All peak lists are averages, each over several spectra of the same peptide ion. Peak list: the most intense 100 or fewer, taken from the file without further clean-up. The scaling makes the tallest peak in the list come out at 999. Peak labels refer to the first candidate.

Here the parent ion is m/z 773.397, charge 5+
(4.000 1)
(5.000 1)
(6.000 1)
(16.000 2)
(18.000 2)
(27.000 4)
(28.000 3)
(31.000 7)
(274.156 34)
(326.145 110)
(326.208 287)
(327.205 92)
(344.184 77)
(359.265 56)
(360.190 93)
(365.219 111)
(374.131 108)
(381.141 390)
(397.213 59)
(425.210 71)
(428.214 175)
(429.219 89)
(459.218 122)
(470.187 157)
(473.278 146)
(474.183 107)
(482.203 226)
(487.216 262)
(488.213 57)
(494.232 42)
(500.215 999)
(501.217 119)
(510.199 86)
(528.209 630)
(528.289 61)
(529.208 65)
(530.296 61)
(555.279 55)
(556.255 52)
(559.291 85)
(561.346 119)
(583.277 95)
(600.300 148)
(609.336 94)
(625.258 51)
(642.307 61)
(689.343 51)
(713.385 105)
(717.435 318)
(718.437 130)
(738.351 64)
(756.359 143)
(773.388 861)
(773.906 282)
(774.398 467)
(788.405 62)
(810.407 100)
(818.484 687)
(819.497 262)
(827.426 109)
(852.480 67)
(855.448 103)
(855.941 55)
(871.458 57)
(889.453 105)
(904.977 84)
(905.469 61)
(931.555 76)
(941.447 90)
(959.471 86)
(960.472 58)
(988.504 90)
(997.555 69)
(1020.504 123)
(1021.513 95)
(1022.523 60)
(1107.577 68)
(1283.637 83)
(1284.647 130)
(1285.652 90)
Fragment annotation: 359.27 is y3 +VLK; 561.35 is y5 +AM; 717.44 is y7 +GV; 818.48 is y8 +T; 374.13 is b4; 487.22 is b5 +I; 600.30 is b6 +I; 713.39 is b7 +L; 827.43 is b8 +N; 473.28 is y4-NH3; 470.19 is b5-NH3; 583.28 is b6-NH3; 810.41 is b8-NH3; 941.45 is b9-NH3; 459.22 is a5; 326.15 is int(PNN); 425.21 is int(PNNV); 488.21 is b5 isotope; 718.44 is y7 isotope; 819.50 is y8 isotope
Match: SGDNIILNMPNNVTFDSSSATLKPAGAN(deam)TLTGVAMVLK (uncertain, 60%); alternatively SGDNIILNMPNN(deam)VTFDSSSATLKPAGANTLTGVAMVLK (outside chance, 10%); alternatively SGDNIILNMPN(deam)NVTFDSSSATLKPAGANTLTGVAMVLK (outside chance, 10%)

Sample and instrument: This sample is of Escherichia coli origin. Fragmented using HCD.